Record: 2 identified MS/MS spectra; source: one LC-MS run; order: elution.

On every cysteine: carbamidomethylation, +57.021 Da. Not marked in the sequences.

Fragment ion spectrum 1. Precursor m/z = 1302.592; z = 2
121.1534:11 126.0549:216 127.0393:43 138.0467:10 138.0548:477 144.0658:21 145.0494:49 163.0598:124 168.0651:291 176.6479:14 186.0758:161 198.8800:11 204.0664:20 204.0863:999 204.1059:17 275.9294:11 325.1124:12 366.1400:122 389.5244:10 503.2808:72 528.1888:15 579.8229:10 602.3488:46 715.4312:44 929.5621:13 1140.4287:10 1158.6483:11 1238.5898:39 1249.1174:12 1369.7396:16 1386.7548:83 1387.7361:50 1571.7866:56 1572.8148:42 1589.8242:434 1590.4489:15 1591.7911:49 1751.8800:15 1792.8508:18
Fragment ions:
  138.0548 oxonium HexNAc fragment
  144.0658 oxonium HexNAc fragment
  168.0651 oxonium HexNAc-2H2O
  186.0758 oxonium HexNAc-H2O
  204.0863 oxonium HexNAc
  366.1400 oxonium HexHexNAc
  503.2808 y4
  528.1888 oxonium Hex2HexNAc
  579.8229 y10²⁺
  602.3488 y5
  715.4312 y6
  929.5621 y8
  1386.7548 Y0
  1589.8242 Y1
Best match: EVN[+1216.4229]DTLLVNELK at M+1
How sure: high

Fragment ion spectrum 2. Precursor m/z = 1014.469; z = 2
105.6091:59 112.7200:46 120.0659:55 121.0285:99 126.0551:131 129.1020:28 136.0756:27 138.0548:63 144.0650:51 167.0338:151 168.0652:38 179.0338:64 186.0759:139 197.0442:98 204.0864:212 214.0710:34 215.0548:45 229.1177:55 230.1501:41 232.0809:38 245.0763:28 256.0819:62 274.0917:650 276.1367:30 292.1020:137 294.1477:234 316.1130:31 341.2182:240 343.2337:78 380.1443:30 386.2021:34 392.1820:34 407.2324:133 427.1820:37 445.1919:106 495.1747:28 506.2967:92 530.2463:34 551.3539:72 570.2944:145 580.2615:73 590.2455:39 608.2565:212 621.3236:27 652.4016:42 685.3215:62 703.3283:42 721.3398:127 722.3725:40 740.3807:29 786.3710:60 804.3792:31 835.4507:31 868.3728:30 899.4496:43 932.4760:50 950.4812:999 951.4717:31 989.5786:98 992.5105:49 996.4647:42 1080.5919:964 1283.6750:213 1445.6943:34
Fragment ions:
  129.1020 y1-H2O
  138.0548 oxonium HexNAc fragment
  144.0650 oxonium HexNAc fragment
  168.0652 oxonium HexNAc-2H2O
  186.0759 oxonium HexNAc-H2O
  204.0864 oxonium HexNAc
  245.0763 b2
  274.0917 oxonium NeuAc-H2O
  292.1020 oxonium NeuAc
  316.1130 b3
  341.2182 y3
  530.2463 b5
  551.3539 y5
  652.4016 y6
  722.3725 b7-H2O
  740.3807 b7
  1080.5919 Y0
  1283.6750 Y1
Best match: DEAIT[+947.3230]PLPPK
How sure: high

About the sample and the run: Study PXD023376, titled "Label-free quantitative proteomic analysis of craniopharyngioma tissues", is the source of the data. Taxon: Homo sapiens. Label-free proteomic comparison of the two craniopharyngioma subtypes, adamantinomatous (ACP) and papillary (PCP), using frozen tumor tissue. Six ACP and six PCP tumors were each analysed by single-run LC-MS/MS to find subtype-associated protein changes. Experimental condition: material: tumor tissue; clinical group: papillary craniopharyngioma. Digestion enzyme: trypsin. Instrument: Q Exactive Plus, HCD.